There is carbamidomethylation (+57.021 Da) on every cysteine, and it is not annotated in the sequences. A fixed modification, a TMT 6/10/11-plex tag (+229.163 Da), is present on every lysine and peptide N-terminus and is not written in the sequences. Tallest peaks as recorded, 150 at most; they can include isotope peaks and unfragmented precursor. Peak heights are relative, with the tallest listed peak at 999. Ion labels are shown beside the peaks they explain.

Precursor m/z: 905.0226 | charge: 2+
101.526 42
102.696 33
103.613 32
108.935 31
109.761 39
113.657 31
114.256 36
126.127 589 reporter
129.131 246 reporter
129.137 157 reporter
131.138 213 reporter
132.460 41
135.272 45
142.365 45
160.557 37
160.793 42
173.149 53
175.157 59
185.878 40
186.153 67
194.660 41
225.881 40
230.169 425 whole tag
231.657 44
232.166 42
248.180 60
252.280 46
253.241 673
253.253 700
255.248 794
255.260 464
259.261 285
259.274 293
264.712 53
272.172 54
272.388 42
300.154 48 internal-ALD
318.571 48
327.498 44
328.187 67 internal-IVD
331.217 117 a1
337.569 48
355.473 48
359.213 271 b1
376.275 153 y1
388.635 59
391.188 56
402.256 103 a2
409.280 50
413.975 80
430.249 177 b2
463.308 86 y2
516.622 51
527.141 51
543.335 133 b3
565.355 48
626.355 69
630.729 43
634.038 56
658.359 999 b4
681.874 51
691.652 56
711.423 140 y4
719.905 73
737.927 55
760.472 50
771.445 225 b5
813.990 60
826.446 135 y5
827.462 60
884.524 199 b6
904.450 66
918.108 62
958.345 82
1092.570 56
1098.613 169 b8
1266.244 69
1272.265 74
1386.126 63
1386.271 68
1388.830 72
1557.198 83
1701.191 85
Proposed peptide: EALDIIVDFTSK
Posterior probability: 0.99
Modified residues: only the fixed ones
Theoretical neutral mass: 1808.0337 Da
Mass error: -1.7 ppm
Explained intensity: 43%
Cleavages seen: 10 of 11
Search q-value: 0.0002
Source protein: VWFD domain-containing protein (MGAL_10B075027, A0A8B6DL53)
Observed mass: 1808.031 Da
Order not fixed by the main ion series: F9-T10

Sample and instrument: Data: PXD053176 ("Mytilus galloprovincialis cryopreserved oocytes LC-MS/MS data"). Derived from Mytilus galloprovincialis. Recorded for this sample: material: oocytes; multiplexed conditions: seawater control, DMSO 1.5 M, ethylene glycol 1.5 M, each cryoprotectant with flash freezing or monitored slow freezing; fraction: 5. Digestion enzyme: trypsin. Note that the instrument was LTQ Orbitrap Elite.